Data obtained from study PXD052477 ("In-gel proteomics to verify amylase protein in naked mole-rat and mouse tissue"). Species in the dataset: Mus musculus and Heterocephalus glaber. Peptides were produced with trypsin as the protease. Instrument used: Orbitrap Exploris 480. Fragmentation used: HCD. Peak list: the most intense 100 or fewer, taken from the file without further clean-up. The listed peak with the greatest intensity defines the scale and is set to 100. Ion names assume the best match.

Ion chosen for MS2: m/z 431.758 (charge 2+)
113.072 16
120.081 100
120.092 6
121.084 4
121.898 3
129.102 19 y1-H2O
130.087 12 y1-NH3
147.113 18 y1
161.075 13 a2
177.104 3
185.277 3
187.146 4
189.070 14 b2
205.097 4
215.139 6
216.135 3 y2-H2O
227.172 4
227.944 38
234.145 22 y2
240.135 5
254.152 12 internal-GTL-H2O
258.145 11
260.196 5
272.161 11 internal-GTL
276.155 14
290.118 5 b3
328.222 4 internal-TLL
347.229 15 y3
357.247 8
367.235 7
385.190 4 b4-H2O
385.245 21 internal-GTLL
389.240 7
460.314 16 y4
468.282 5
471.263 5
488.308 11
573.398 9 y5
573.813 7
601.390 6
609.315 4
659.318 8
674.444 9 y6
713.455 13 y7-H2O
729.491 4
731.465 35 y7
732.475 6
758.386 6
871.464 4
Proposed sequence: MGTLLISK 0.99
Modifications: none | Theoretical neutral mass: 861.4994 Da | Explained intensity: 45% | Cleavages seen: 7 of 7 | Precursor neutral mass: 861.501 Da | Termini: one end was not made by the enzyme